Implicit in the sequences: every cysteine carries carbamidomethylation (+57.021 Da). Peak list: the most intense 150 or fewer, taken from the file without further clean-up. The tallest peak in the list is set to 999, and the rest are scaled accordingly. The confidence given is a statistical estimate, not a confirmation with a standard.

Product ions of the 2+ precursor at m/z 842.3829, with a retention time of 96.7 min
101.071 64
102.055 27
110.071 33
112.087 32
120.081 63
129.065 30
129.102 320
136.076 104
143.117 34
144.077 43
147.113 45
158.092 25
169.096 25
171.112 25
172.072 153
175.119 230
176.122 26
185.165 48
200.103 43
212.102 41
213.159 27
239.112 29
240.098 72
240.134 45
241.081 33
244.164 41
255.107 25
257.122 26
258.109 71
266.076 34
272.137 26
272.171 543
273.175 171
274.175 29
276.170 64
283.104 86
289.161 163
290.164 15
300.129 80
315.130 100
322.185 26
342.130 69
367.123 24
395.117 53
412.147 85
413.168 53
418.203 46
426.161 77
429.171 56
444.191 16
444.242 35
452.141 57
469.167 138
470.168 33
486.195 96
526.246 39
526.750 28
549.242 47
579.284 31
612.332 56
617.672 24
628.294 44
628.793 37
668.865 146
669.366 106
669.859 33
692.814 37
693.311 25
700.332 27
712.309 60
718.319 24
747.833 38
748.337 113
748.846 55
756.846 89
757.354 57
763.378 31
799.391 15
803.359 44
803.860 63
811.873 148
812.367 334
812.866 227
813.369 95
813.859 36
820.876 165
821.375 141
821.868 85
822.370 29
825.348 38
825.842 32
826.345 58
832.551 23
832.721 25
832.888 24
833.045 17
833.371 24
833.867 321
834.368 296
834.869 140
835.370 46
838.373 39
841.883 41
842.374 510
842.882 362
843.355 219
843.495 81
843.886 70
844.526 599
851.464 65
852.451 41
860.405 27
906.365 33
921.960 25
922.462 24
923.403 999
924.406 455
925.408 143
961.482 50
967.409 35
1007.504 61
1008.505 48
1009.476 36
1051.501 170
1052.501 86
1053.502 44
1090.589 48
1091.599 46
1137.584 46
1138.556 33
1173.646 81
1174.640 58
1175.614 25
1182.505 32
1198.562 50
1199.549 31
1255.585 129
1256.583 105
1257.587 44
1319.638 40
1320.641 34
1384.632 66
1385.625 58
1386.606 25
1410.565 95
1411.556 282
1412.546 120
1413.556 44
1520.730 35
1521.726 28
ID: (+43.01)-QQEGFKPNYMENR
Reliability: confident, 99%
Other contenders: -
Modified residues: carbamylation on the N-terminus
Formula: C71H106N22O24S
Monoisotopic mass: 1682.7471 Da
Precursor mass error: +2.5 ppm
Intensity explained: 50%
Cleavages seen: 12 of 12
From protein: Paraspeckle component 1 (PSPC1, Q8WXF1)
Protein positions: 375-387
Labelled peaks:
175.119	y1
289.161	y2
418.203	y3
549.242	y4
712.309	y5
826.345	y6
923.403	y7
1051.501	y8
526.246	y8(2+)
1198.562	y9
1255.585	y10
628.294	y10(2+)
1384.632	y11
692.814	y11(2+)
756.846	y12(2+)
172.072	b1
300.129	b2
429.171	b3
486.195	b4
158.092	y1-NH3
906.365	y7-NH3
747.833	y12-H2O(2+)
748.337	y12-NH3(2+)
283.104	b2-NH3
412.147	b3-NH3
469.167	b4-NH3
144.077	a1
272.137	a2
833.371	precursor-H2O(2+)
833.867	precursor-NH3(2+)
842.374	precursor(2+)
212.102	internal-PN
240.098	internal-QE-H2O
258.109	internal-QE
276.170	internal-FK
315.130	internal-QEG
101.071	immonium Q
102.055	immonium E
112.087	immonium R-NH3
120.081	immonium F
136.076	immonium Y
176.122	y1 isotope
290.164	y2 isotope
470.168	b4-NH3 isotope
526.750	y8(2+) isotope
628.793	y10(2+) isotope
693.311	y11(2+) isotope
757.354	y12(2+) isotope
834.368	precursor-NH3(2+) isotope
834.869	precursor-NH3(2+) 2nd isotope
835.370	precursor-NH3(2+) 3rd isotope
842.882	precursor(2+) isotope
924.406	y7 isotope
925.408	y7 2nd isotope
1052.501	y8 isotope
1053.502	y8 2nd isotope
1256.583	y10 isotope
1257.587	y10 2nd isotope
1385.625	y11 isotope

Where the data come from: Material from Homo sapiens was analysed. Sample conditions: material: cell line; strain: KURAMOCHI. Digestion protease: trypsin. Peptide fragmentation: HCD.